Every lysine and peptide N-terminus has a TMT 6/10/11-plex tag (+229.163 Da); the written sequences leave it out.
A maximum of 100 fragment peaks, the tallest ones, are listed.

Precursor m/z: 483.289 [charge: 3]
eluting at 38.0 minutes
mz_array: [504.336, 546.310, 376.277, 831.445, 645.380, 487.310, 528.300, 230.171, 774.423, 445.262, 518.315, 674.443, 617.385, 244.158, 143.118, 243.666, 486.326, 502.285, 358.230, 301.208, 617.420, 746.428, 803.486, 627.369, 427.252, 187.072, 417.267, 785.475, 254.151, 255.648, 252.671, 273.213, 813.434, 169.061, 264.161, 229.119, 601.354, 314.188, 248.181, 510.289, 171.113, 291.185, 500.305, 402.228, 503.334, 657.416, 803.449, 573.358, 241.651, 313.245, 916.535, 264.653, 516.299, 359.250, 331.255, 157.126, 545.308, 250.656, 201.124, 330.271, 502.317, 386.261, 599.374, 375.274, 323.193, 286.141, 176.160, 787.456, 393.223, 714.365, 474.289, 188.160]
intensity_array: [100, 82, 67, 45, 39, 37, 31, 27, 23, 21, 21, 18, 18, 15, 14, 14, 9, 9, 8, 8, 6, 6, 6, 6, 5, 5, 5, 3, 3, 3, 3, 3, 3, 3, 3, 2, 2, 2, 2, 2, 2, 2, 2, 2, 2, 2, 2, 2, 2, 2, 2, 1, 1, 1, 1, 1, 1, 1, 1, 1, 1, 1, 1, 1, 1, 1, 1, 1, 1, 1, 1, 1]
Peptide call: AGSTVEGIQK, 99%
Modified residues: only the fixed ones
Chemical formula: C57[13C]8H112N14[15N]2O20
Calculated mass: 1446.8448 Da
Matched intensity: 89%
Stretches of unproven order: none
Assigned peaks: 143.118 int. GI-CO | 169.061 int. EG-H2O | 171.113 int. GI | 187.072 int. EG | 201.124 int. TV | 229.119 int. VE | 230.171 cleaved tag | 244.158 y2-NH3++ | 252.671 y2++ | 273.213 a1+ | 286.141 int. VEG | 301.208 b1+ | 358.230 b2+ | 359.250 y1-NH3+ | 376.277 y1+ | 417.267 a3+ | 427.252 b3-H2O+ | 445.262 b3+ | 486.326 y2-H2O+ | 487.310 y2-NH3+ | 504.336 y2+ | 518.315 a4+ | 528.300 b4-H2O+ | 546.310 b4+ | 617.385 a5+ | 617.420 y3+ | 627.369 b5-H2O+ | 645.380 b5+ | 657.416 y4-NH3+ | 674.443 y4+ | 746.428 a6+ | 774.423 b6+ | 785.475 y5-H2O+ | 803.449 a7+ | 803.486 y5+ | 813.434 b7-H2O+ | 831.445 b7+

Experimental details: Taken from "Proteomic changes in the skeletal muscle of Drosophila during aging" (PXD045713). The biological material was derived from Drosophila melanogaster. The protease used was trypsin. These are HCD spectra acquired on Orbitrap Fusion.